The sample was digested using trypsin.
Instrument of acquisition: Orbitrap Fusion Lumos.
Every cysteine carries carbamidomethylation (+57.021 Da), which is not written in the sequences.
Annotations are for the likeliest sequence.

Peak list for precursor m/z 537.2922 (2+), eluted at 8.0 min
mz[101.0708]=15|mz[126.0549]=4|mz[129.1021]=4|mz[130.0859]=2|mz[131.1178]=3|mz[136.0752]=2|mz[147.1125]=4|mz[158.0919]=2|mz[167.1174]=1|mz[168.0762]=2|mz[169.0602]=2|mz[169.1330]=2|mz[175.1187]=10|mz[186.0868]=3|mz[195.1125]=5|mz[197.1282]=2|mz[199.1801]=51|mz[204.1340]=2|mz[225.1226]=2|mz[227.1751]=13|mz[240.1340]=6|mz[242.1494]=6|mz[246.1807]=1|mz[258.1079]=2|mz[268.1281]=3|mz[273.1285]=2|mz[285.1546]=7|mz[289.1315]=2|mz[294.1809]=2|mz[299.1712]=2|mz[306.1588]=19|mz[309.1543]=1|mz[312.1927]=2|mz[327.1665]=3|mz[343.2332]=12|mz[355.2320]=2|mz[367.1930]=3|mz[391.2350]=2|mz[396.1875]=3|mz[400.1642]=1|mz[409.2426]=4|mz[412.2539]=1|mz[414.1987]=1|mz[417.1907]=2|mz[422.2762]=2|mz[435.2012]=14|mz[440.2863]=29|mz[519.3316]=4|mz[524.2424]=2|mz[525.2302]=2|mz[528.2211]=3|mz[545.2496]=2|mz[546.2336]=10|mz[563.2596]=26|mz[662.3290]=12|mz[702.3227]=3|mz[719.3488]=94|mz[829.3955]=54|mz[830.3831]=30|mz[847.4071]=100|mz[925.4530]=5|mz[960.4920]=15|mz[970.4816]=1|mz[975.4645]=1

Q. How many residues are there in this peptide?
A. The peptide is 9 residues long.

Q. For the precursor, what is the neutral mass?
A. M = (m/z − 1.00728) × 2 = 1072.570 Da.

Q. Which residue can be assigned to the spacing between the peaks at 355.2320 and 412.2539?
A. That is a gap of 57.0219, so it matches glycine (G) (residue mass 57.0215).

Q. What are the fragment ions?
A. 175.1187 is y1 +R, 306.1588 is y2 +M, 435.2012 is y3 +E, 563.2596 is y4 +Q, 662.3290 is y5 +V, 719.3488 is y6 +G, 847.4071 is y7 +Q, 960.4920 is y8 +L, 227.1751 is b2 +LL, 355.2320 is b3 +Q, 412.2539 is b4 +G, 158.0919 is y1-NH3, 289.1315 is y2-NH3, 417.1907 is y3-H2O, 545.2496 is y4-H2O, 546.2336 is y4-NH3, 273.1285 is y4-H2O++, 702.3227 is y6-NH3, 829.3955 is y7-H2O, 830.3831 is y7-NH3, 199.1801 is a2, 186.0868 is QG internal, 242.1494 is LQ internal, 258.1079 is QE internal, 285.1546 is QGV internal, 299.1712 is LQG internal, 414.1987 is GVQE internal, 101.0708 is immonium Q

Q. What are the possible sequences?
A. LLQGVQEMR
Confidence in the match: secure

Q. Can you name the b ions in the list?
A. b2, b3 and b4.